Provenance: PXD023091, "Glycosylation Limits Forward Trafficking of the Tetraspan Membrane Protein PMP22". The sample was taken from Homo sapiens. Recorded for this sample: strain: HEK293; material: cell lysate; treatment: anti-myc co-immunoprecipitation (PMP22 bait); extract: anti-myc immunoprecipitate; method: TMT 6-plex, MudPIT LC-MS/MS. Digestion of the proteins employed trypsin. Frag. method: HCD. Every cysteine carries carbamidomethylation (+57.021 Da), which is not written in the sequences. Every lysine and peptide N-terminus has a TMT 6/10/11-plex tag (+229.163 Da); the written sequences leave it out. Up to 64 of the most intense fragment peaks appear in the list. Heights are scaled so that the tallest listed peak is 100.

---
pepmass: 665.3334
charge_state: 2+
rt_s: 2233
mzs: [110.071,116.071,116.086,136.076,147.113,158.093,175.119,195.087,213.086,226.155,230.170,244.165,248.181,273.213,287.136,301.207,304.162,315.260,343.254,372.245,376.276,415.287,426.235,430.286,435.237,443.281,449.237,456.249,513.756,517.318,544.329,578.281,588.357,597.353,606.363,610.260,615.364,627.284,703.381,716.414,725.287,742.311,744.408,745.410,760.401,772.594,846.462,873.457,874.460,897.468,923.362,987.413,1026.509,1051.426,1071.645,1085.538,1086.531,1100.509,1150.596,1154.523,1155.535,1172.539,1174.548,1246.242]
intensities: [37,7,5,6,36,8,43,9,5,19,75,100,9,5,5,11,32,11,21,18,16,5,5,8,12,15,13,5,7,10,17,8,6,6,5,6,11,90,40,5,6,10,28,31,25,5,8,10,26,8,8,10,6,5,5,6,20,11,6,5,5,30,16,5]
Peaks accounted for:
ion	m/z
immonium H	110.071
y1-NH3+	158.093
y1+	175.119
intact tag	230.170
y2-NH3+	287.136
y2+	304.162
a1+	315.260
b1+	343.254
b2+	430.286
b7++	449.237
b8++	513.756
b3+	517.318
b9++	578.281
b4+	588.357
y5-NH3+	610.260
y5+	627.284
b5+	703.381
y6-NH3+	725.287
y6+	742.311
b6+	760.401
b7+	897.468
y9+	987.413
b8+	1026.509
b9+	1155.535
Rank 1: LSSAN[+0.9840]GHEER
Match probability: 99%
Competing matches: none found
Modified residues: deamidation on N5
Error: -0.1 ppm
Matched intensity: 47%
Bond coverage: 9 of 9
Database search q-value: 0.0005
Protein match: RNA-binding protein 39 (RBM39, Q14498)
Position in protein: 22-31
Taxon: Homo sapiens
Stretches of unproven order: none